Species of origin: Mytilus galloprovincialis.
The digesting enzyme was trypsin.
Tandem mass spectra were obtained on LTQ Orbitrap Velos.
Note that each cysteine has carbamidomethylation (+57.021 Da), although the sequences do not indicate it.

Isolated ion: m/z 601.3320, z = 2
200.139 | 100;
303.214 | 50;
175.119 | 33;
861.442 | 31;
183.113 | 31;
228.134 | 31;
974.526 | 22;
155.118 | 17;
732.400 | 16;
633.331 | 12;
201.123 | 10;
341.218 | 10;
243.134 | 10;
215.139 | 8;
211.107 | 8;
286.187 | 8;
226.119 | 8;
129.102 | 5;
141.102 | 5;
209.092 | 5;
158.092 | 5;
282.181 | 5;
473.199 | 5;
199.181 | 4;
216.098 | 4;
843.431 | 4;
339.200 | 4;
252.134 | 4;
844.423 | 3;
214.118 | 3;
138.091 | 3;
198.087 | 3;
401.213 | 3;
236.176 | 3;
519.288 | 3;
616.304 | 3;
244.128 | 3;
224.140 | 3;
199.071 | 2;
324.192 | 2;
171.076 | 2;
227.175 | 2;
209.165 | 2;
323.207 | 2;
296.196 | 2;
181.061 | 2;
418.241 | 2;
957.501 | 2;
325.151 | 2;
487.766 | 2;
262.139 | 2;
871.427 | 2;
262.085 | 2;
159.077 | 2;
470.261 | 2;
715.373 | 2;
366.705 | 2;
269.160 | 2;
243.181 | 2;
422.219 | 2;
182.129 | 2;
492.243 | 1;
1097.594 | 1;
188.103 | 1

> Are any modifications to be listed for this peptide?
Nope.

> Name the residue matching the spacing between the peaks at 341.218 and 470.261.
Delta = 129.043; match: glutamate (E) (residue mass 129.043).

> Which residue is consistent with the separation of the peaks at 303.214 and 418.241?
Spacing 115.027 -> aspartate (D), residue mass 115.027.

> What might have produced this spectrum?
- NLIEVNTDKR (confidence 99%)

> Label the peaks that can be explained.
y1-17 158.092
y1 175.119
internal-NT-28 188.103
internal-NT-18 198.087
internal-LI-28 199.181
a2 200.139
b2-17 211.107
internal-VN 214.118
internal-IE-28 215.139
internal-NT 216.098
internal-LI 227.175
b2 228.134
internal-IE 243.134
internal-DK 244.128
y2-17 286.187
y2 303.214
b3-18 323.207
b3-17 324.192
b3 341.218
y6^2 366.705
y3-17 401.213
y3 418.241
y7-18^2 422.219
b4 470.261
y8^2 487.766
y4 519.288
y5-17 616.304
y5 633.331
y6-17 715.373
y6 732.400
y7-18 843.431
y7-17 844.423
y7 861.442
y8-17 957.501
y8 974.526

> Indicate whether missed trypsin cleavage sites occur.
Missed sites: 1, after K9.

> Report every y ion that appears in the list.
y1, y2, y3, y4, y5, y6, y7 and y8.

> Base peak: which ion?
The ion at m/z 200.139 is a2, corresponding to the first 2 residues (NL), charge 1+, minus CO.

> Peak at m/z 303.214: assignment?
Ion: y2. m/z: 303.214. Corresponds to the last 2 residues (KR), charge 1+.